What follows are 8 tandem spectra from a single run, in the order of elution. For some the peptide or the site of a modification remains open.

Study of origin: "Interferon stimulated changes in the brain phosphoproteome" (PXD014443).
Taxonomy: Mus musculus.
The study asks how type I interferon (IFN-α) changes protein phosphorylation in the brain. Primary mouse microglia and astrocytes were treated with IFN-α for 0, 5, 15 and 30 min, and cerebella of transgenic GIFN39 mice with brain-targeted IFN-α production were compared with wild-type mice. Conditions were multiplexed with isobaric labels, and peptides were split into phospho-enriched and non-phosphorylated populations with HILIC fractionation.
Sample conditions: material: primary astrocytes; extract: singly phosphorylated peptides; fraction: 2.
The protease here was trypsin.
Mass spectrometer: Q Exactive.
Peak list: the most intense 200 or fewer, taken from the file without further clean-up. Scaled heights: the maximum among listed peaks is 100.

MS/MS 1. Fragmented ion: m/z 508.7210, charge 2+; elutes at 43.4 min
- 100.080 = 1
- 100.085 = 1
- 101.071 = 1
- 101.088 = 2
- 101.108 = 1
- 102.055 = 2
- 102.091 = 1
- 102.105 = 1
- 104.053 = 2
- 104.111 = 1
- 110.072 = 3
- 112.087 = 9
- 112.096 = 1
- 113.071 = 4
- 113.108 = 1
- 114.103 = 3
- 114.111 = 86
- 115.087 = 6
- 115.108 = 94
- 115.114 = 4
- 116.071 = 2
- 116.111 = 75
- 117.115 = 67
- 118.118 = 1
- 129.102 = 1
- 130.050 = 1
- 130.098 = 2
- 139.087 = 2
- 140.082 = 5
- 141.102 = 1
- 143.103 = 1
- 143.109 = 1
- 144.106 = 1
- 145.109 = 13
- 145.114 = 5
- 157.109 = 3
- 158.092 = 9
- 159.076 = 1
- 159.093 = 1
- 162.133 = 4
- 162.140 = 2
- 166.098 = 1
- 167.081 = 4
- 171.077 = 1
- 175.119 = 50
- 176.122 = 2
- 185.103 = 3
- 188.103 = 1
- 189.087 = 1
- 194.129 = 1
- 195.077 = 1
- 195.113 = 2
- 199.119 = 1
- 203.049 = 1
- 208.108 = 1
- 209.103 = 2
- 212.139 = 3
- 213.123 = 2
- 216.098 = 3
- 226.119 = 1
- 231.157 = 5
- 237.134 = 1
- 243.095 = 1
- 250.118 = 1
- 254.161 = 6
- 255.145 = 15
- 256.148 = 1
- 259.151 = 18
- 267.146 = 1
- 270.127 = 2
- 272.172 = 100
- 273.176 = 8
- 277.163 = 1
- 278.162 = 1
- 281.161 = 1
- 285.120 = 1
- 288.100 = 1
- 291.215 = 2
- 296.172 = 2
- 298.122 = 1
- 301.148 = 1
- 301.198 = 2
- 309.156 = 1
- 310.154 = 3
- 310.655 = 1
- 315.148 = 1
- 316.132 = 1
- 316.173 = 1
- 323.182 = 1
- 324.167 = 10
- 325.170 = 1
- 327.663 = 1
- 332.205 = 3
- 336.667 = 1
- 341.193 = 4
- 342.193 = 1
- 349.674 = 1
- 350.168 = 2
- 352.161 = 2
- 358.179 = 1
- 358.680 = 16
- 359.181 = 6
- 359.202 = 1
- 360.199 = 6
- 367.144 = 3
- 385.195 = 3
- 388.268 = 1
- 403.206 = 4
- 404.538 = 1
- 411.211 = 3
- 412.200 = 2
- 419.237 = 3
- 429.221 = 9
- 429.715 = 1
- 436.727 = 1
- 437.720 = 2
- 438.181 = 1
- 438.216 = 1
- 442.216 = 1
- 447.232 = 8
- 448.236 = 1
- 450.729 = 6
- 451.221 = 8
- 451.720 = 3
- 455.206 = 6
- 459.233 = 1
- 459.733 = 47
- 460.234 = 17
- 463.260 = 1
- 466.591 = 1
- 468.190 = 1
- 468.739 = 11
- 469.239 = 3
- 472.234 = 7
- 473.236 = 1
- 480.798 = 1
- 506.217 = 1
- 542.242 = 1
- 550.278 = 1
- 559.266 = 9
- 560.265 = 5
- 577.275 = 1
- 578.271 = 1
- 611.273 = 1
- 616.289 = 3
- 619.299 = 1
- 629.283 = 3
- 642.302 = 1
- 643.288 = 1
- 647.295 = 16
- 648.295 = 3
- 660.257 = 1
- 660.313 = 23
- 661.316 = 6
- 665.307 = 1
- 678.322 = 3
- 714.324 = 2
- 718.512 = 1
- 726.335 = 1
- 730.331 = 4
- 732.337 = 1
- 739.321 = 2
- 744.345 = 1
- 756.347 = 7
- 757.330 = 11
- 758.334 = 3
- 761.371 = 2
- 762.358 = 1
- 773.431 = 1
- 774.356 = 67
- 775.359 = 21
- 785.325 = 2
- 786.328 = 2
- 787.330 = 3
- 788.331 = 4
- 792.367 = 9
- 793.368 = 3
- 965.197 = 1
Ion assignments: 104.053: Imm-M; 112.087: Imm-R-NH3; 114.103: reporter; 114.111: reporter; 115.108: reporter; 115.114: reporter; 116.111: reporter; 117.115: reporter; 118.118: reporter+i; 145.109: whole tag; 157.109: y1-H2O; 158.092: y1-NH3; 171.077: TS-H2O internal; 175.119: y1; 176.122: y1+i; 189.087: TS internal; 231.157: a1; 254.161: y2-H2O; 255.145: y2-NH3; 256.148: y2-NH3+i; 259.151: b1; 272.172: y2; 273.176: y2+i; 332.205: a2; 341.193: y3-H3PO4; 342.193: y3-H3PO4+i; 360.199: b2; 419.237: a3; 429.221: b3-H2O; 447.232: b3; 448.236: b3+i; 459.733: precursor-H3PO4²⁺; 460.234: precursor-H3PO4²⁺+i; 472.234: y4-H3PO4; 473.236: y4-H3PO4+i; 559.266: y5-H3PO4; 560.265: y5-H3PO4+i; 647.295: b5-H3PO4; 648.295: b5-H3PO4+i; 660.313: y6-H3PO4; 661.316: y6-H3PO4+i; 744.345: b6-H3PO4
Best hit: [+144.1021]-NTSMS[+79.9663]PR 0.99

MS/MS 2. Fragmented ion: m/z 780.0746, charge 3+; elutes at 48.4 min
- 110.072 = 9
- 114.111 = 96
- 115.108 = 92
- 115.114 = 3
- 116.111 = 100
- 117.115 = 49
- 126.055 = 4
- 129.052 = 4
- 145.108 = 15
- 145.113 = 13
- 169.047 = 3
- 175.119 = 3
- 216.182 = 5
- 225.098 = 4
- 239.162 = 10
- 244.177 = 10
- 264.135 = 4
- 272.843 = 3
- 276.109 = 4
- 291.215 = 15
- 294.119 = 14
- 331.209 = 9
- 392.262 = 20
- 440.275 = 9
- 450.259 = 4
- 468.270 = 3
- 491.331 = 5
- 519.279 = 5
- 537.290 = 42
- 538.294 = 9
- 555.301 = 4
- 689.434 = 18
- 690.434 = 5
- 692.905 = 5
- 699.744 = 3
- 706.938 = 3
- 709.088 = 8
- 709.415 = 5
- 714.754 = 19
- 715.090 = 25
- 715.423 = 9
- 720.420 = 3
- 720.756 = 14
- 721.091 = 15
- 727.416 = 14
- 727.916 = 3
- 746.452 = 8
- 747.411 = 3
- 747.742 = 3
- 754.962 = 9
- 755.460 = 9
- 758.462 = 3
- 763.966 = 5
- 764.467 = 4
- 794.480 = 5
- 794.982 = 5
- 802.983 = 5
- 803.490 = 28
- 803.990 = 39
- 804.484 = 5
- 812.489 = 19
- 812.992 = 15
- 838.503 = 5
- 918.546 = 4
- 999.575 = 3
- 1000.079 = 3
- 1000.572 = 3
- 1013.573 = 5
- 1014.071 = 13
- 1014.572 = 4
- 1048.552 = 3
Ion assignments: 110.072: Imm-H; 114.111: reporter; 115.108: reporter; 115.114: reporter; 116.111: reporter; 117.115: reporter; 145.108: whole tag; 216.182: a1; 225.098: SH internal; 244.177: b1; 291.215: y1; 331.209: b2; 392.262: y2; 440.275: a3; 450.259: b3-H2O; 468.270: b3; 491.331: y3; 537.290: b4-H3PO4; 538.294: b4-H3PO4+i; 689.434: y5; 690.434: y5+i; 692.905: b10-H3PO4²⁺; 747.411: precursor-H3PO4³⁺; 747.742: precursor-H3PO4³⁺+i; 754.962: y11-H3PO4²⁺; 755.460: y11-H3PO4²⁺+i; 758.462: y6-H3PO4; 803.490: y12-H3PO4²⁺; 803.990: y12-H3PO4²⁺+i
Best hit: [+144.1021]-VSHS[+79.9663]PPPK[+144.1021]QRS[+79.9663]PTVTK[+144.1021] 0.98

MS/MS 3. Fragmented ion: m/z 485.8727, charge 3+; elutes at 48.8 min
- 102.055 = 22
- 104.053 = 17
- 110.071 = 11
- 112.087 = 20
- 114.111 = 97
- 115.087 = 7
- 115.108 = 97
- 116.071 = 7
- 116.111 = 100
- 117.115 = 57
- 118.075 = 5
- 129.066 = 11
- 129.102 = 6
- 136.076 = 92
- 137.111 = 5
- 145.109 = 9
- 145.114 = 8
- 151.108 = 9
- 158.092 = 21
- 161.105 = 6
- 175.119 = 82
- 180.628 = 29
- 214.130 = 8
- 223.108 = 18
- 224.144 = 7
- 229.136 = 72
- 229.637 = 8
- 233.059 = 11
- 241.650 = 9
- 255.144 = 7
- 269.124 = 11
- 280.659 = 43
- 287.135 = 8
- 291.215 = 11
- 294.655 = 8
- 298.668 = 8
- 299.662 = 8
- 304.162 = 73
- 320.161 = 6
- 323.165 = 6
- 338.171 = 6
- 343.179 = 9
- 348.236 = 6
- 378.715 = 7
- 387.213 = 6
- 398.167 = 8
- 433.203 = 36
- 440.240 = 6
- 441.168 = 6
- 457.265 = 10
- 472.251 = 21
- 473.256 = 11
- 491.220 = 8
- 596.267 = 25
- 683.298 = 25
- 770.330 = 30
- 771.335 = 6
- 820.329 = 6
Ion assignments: 102.055: Imm-E; 104.053: Imm-M; 112.087: Imm-R-NH3; 114.111: reporter; 115.108: reporter; 116.111: reporter; 117.115: reporter; 136.076: Imm-Y; 145.109: whole tag; 151.108: b1²⁺; 158.092: y1-NH3; 175.119: y1; 229.136: b3-H3PO4²⁺; 229.637: b3-H3PO4²⁺+i; 287.135: y2-NH3; 294.655: b4-H3PO4²⁺; 304.162: y2; 338.171: b5-H3PO4²⁺; 433.203: y3; 457.265: b3-H3PO4; 596.267: y4; 683.298: y5; 770.330: y6; 771.335: y6+i
Best hit: [+144.1021]-RSS[+79.9663]MSSYEER 0.75; else [+144.1021]-RS[+79.9663]SMSSYEER 0.20
The site of the modification is ambiguous.

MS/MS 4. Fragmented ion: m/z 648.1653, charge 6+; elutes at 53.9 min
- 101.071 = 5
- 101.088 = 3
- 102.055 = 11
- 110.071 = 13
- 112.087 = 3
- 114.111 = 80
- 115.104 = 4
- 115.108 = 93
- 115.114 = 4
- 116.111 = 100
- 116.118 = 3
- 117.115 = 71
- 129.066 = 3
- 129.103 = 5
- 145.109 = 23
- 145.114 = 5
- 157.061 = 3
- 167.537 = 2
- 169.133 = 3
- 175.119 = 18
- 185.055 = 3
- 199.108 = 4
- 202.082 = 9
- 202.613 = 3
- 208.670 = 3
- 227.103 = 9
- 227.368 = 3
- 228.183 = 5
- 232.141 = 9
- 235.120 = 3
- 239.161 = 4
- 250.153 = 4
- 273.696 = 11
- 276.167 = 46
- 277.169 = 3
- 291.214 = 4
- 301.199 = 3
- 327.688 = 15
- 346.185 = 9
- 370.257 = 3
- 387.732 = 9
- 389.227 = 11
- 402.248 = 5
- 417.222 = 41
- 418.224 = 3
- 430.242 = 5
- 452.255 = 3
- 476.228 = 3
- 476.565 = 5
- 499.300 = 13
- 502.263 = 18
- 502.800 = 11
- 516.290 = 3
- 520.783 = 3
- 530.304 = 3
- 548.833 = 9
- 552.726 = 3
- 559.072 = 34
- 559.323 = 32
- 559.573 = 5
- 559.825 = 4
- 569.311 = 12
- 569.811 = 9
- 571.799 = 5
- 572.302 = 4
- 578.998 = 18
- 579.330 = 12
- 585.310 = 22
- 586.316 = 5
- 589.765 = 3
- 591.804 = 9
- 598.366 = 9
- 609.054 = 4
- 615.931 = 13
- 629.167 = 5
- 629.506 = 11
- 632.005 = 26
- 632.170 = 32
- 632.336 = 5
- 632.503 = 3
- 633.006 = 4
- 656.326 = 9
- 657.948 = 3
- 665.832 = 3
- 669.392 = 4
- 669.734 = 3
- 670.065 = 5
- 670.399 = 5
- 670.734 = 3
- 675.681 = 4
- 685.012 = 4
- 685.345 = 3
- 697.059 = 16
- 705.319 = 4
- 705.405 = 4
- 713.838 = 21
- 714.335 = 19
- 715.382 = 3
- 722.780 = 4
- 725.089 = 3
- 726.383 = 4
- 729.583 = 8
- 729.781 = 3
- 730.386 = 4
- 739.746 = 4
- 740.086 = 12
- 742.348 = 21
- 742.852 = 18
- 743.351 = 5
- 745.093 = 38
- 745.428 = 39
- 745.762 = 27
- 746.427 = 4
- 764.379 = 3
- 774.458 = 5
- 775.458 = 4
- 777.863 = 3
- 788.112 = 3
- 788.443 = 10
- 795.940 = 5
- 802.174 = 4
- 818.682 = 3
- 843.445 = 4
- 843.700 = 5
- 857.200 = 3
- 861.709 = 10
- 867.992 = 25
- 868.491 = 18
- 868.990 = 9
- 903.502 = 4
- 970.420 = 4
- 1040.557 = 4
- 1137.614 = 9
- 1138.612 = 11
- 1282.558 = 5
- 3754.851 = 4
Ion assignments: 102.055: Imm-E; 110.071: Imm-H; 112.087: Imm-R-NH3; 114.111: reporter; 115.104: reporter; 115.108: reporter; 115.114: reporter; 116.111: reporter; 116.118: reporter; 117.115: reporter; 145.109: whole tag; 175.119: y1; 232.141: b1; 276.167: y2; 277.169: y2+i; 346.185: b2; 387.732: y5²⁺; 389.227: a3; 417.222: b3; 418.224: b3+i; 452.255: y6²⁺; 499.300: PEK[+144.1021] internal; 502.263: y4; 516.290: b4; 520.783: y7²⁺; 569.311: y8²⁺; 569.811: y8²⁺+i; 578.998: y12³⁺; 579.330: y12³⁺+i; 585.310: b5-H3PO4; 586.316: b5-H3PO4+i; 591.804: b10-H3PO4²⁺; 598.366: EK[+144.1021]PV internal; 656.326: b11-H3PO4²⁺; 705.319: b11²⁺; 705.405: y9²⁺; 745.093: y15³⁺; 745.428: y15³⁺+i; 745.762: y15³⁺+2i; 774.458: y5; 775.458: y5+i; 867.992: y12²⁺; 868.491: y12²⁺+i; 868.990: y12²⁺+2i; 903.502: y6; 1040.557: y7; 1137.614: y8; 1138.612: y8+i
Best hit: [+144.1021]-SNAVS[+79.9663]PTRNEENGAPEK[+144.1021]PVEK[+144.1021]PHEK[+144.1021]PETR 0.90

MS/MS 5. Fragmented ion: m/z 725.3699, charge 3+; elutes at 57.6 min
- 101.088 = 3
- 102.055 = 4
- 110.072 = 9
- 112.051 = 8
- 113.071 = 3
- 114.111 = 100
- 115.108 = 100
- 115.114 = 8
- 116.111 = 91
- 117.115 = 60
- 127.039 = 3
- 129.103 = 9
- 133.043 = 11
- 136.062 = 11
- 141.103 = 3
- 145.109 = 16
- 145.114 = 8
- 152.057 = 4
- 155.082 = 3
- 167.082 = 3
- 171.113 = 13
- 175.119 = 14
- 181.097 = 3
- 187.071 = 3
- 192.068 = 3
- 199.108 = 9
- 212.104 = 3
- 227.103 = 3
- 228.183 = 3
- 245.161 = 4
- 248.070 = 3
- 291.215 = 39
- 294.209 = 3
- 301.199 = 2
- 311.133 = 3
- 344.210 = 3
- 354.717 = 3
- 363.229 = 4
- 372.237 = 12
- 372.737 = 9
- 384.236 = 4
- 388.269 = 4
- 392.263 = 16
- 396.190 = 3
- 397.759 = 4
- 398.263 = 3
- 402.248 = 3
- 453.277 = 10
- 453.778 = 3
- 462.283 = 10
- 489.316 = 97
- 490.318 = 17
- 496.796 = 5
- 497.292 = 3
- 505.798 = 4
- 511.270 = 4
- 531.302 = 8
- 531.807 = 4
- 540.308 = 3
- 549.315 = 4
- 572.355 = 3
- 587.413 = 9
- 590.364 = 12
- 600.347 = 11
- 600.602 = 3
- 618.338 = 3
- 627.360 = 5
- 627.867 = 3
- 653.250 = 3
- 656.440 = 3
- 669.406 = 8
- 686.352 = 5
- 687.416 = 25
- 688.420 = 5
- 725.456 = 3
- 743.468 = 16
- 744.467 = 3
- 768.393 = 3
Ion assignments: 114.111: reporter; 115.108: reporter; 115.114: reporter; 116.111: reporter; 117.115: reporter; 133.043: Imm-C(cam); 145.109: whole tag; 171.113: LG internal; 181.097: PT-H2O internal; 199.108: PT internal; 212.104: NP internal; 245.161: y3²⁺; 248.070: SC[+57.0215] internal; 291.215: y1; 294.209: b3²⁺; 344.210: y5²⁺; 372.237: b5-H3PO4²⁺; 372.737: b5-H3PO4²⁺+i; 392.263: y2; 489.316: y3; 490.318: y3+i; 511.270: b7-H2O²⁺; 572.355: y4-H2O; 587.413: b3; 590.364: y4; 656.440: b4-H2O; 669.406: y5-H2O; 687.416: y5; 688.420: y5+i; 743.468: b5-H3PO4; 744.467: b5-H3PO4+i
Best hit: [+144.1021]-K[+144.1021]LGSS[+79.9663]PTSSC[+57.0215]NPTPTK[+144.1021] 0.75; else [+144.1021]-K[+144.1021]LGS[+79.9663]SPTSSC[+57.0215]NPTPTK[+144.1021] 0.10
The site of the modification is ambiguous.

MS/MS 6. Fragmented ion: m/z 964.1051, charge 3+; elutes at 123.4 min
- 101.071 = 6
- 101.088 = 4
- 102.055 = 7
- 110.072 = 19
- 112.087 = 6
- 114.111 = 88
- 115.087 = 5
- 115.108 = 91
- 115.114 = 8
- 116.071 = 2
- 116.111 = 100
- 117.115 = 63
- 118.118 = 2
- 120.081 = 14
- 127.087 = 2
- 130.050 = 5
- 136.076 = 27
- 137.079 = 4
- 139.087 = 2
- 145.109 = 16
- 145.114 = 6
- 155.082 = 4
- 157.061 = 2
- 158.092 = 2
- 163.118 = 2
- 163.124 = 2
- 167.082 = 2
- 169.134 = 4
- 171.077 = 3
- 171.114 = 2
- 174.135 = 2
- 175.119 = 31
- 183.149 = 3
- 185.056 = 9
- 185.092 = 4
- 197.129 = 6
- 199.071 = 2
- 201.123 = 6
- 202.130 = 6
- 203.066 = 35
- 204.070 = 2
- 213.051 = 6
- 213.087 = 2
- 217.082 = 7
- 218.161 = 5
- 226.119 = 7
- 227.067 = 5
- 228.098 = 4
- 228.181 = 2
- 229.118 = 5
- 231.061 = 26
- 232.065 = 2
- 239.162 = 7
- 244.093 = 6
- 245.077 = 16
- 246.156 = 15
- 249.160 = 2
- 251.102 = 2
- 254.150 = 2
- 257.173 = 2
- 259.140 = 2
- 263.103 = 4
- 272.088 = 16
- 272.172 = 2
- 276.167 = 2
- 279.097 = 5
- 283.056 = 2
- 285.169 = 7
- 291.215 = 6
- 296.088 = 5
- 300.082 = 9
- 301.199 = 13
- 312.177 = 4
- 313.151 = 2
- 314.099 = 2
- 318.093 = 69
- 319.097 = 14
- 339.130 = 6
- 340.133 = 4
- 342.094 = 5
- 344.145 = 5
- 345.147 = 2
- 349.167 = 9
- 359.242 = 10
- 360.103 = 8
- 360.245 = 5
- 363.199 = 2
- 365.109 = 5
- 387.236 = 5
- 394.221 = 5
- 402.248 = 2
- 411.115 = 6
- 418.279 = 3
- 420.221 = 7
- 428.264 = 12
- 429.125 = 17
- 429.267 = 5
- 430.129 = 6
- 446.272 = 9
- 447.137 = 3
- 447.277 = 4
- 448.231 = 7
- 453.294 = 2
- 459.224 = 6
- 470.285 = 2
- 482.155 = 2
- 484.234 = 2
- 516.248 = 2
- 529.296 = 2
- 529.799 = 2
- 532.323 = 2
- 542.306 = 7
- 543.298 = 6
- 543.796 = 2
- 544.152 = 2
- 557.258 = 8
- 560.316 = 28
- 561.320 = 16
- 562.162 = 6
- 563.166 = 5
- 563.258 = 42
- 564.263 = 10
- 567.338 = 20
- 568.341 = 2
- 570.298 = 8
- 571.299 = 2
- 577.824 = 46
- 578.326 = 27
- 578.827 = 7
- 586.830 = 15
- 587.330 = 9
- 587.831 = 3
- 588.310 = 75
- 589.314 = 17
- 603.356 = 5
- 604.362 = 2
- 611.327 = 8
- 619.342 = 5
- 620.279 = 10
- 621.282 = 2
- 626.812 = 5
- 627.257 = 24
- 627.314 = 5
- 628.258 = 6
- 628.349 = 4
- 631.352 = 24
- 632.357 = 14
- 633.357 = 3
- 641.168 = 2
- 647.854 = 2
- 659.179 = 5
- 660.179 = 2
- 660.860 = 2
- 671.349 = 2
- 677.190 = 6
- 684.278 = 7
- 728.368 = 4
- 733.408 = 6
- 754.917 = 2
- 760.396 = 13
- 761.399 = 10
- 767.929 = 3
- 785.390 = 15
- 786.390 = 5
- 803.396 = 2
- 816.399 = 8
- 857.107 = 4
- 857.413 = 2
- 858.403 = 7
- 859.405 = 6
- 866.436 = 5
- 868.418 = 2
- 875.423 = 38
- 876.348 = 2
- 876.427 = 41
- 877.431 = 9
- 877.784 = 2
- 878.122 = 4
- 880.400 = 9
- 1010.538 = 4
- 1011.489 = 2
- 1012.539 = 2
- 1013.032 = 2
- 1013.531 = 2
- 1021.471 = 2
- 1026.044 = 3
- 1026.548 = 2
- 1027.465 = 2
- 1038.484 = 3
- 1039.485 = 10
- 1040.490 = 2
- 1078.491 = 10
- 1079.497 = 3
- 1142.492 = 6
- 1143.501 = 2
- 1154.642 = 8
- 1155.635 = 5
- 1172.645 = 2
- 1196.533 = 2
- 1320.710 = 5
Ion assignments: 112.087: Imm-R-NH3; 114.111: reporter; 115.108: reporter; 115.114: reporter; 116.111: reporter; 117.115: reporter; 118.118: reporter+i; 120.081: Imm-F; 136.076: Imm-Y; 137.079: Imm-Y+i; 145.109: whole tag; 158.092: y1-NH3; 174.135: a1; 175.119: y1; 202.130: b1; 226.119: PAG internal; 254.150: GPV internal; 259.140: y2-NH3; 276.167: y2; 285.169: b2-CH4SO; 313.151: PAGS internal; 349.167: b2; 363.199: y3; 420.221: y4; 448.231: b3-CH4SO; 459.224: PVFD internal; 484.234: a3; 529.296: y10-H3PO4²⁺; 529.799: y10-H3PO4²⁺+i; 563.258: b4-CH4SO; 564.263: b4-CH4SO+i; 570.298: y6-H2O; 571.299: y6-H2O+i; 577.824: y11-H3PO4²⁺; 578.326: y11-H3PO4²⁺+i; 578.827: y11-H3PO4²⁺+2i; 588.310: y6; 589.314: y6+i; 620.279: b5-CH4SO; 621.282: b5-CH4SO+i; 626.812: y11²⁺; 627.257: b4; 627.314: y11²⁺+i; 628.258: b4+i; 628.349: y12-H3PO4²⁺; 671.349: y7-H3PO4; 684.278: b5; 728.368: y8-H3PO4; 785.390: y9-H3PO4; 786.390: y9-H3PO4+i; 816.399: b7-CH4SO; 880.400: b7; 1027.465: b8; 1078.491: b9-CH4SO; 1079.497: b9-CH4SO+i; 1142.492: b9; 1143.501: b9+i; 1154.642: y11-H3PO4
Best hit: [+144.1021]-GM[+15.9949]YDGPVFDLTT[+79.9663]TPK[+144.1021]GGT[+79.9663]PAGSTR 0.40; else [+144.1021]-GM[+15.9949]YDGPVFDLTTT[+79.9663]PK[+144.1021]GGT[+79.9663]PAGSTR 0.35; else [+144.1021]-GM[+15.9949]YDGPVFDLT[+79.9663]TTPK[+144.1021]GGT[+79.9663]PAGSTR 0.25
The site of the modification is ambiguous.

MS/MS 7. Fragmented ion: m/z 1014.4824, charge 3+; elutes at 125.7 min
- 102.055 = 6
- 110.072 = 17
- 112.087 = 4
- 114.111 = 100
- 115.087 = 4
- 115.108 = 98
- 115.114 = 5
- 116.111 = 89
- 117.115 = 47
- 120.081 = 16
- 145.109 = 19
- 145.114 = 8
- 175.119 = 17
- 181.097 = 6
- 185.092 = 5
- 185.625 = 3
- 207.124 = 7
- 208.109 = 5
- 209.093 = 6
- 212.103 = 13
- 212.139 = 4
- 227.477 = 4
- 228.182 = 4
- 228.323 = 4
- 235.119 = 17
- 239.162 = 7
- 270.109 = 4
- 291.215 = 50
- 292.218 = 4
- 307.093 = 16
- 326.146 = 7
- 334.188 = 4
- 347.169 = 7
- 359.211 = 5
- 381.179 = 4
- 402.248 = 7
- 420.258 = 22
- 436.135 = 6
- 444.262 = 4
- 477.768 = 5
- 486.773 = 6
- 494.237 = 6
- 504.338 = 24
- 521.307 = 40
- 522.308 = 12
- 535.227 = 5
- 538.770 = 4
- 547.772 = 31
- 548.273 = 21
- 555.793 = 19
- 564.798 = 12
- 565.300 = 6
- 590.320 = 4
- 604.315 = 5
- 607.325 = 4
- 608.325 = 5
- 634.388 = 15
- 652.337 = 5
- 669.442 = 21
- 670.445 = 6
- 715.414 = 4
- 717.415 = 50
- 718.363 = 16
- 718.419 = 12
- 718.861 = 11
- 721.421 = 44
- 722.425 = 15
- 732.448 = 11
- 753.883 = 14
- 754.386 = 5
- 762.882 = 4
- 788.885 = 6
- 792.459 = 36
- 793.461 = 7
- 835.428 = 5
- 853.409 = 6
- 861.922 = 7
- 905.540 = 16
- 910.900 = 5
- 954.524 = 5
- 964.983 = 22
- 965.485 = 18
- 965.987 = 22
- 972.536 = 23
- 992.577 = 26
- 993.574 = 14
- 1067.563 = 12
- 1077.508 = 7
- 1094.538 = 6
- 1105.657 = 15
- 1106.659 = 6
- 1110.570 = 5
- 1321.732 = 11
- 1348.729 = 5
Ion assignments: 102.055: Imm-E; 114.111: reporter; 115.108: reporter; 115.114: reporter; 116.111: reporter; 117.115: reporter; 145.109: whole tag; 212.103: PN internal; 291.215: y1; 292.218: y1+i; 326.146: PNN internal; 359.211: b5-H3PO4²⁺; 402.248: y2-H2O; 420.258: y2; 486.773: b8-H3PO4²⁺; 521.307: y3; 522.308: y3+i; 634.388: y4; 717.415: b5-H3PO4; 718.419: b5-H3PO4+i; 721.421: y5; 722.425: y5+i; 792.459: y6; 793.461: y6+i; 905.540: y7; 972.536: b8-H3PO4; 992.577: y8; 993.574: y8+i; 1105.657: y9; 1106.659: y9+i; 1321.732: y11
Best hit: [+144.1021]-SSK[+144.1021]GS[+79.9663]PTGSS[+79.9663]PNNASELSLASLTEK[+144.1021] 0.65; else [+144.1021]-SS[+79.9663]K[+144.1021]GSPTGSS[+79.9663]PNNASELSLASLTEK[+144.1021] 0.10; else [+144.1021]-SSK[+144.1021]GS[+79.9663]PTGS[+79.9663]SPNNASELSLASLTEK[+144.1021] 0.10; else [+144.1021]-S[+79.9663]SK[+144.1021]GSPTGSS[+79.9663]PNNASELSLASLTEK[+144.1021] 0.10
The site of the modification is ambiguous.

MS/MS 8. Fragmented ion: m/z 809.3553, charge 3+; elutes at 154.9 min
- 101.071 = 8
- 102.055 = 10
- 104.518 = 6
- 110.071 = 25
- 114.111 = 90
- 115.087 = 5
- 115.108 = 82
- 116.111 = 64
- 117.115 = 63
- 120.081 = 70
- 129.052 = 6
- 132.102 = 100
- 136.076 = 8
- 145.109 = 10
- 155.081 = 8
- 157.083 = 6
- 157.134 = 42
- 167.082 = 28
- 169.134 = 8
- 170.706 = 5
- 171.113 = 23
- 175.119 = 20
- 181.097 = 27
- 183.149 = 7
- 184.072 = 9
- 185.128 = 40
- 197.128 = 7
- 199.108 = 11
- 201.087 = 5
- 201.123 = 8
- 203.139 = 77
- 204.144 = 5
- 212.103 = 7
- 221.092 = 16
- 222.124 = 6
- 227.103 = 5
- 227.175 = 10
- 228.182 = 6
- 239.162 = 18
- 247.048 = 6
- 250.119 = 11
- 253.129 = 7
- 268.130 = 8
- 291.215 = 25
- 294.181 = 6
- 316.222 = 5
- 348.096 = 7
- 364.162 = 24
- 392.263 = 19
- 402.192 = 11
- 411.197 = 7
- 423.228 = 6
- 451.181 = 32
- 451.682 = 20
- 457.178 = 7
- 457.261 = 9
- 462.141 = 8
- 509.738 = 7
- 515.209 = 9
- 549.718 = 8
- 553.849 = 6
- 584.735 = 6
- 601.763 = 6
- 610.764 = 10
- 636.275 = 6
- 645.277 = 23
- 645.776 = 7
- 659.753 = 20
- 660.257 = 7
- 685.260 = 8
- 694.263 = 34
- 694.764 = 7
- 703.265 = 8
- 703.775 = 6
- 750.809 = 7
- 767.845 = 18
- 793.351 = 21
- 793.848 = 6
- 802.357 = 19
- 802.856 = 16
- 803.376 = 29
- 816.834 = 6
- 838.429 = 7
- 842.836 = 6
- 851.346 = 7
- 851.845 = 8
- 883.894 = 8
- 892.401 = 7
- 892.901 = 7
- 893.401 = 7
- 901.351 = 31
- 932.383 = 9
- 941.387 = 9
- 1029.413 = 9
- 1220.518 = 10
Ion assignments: 101.071: Imm-Q; 114.111: reporter; 115.108: reporter; 116.111: reporter; 117.115: reporter; 132.102: y1; 145.109: whole tag; 185.128: y2-H2O; 203.139: y2; 204.144: y2+i; 316.222: y3; 402.192: b7-H3PO4²⁺; 451.181: b7²⁺; 451.682: b7²⁺+i; 457.261: b3-H2O; 509.738: b9-H3PO4²⁺; 515.209: b8²⁺; 549.718: b9-H2O²⁺; 610.764: b11-H3PO4²⁺; 659.753: b11²⁺; 660.257: b11²⁺+i; 694.263: b12-H2O²⁺; 694.764: b12-H2O²⁺+i; 703.265: b12²⁺; 750.809: b13-H2O²⁺; 767.845: b14-H3PO4²⁺; 803.376: b7-H3PO4; 816.834: b14²⁺; 851.346: b15-H3PO4²⁺; 851.845: b15-H3PO4²⁺+i; 901.351: b7; 1029.413: b8; 1220.518: b11-H3PO4
Best hit: [+144.1021]-RSSSS[+79.9663]GDQSSDSLNS[+79.9663]PTLLAL 0.40; else [+144.1021]-RSSS[+79.9663]SGDQSSDSLNS[+79.9663]PTLLAL 0.20; else [+144.1021]-RSS[+79.9663]SSGDQSSDSLNS[+79.9663]PTLLAL 0.15; else [+144.1021]-RS[+79.9663]SSSGDQSSDSLNS[+79.9663]PTLLAL 0.10
The site of the modification is ambiguous.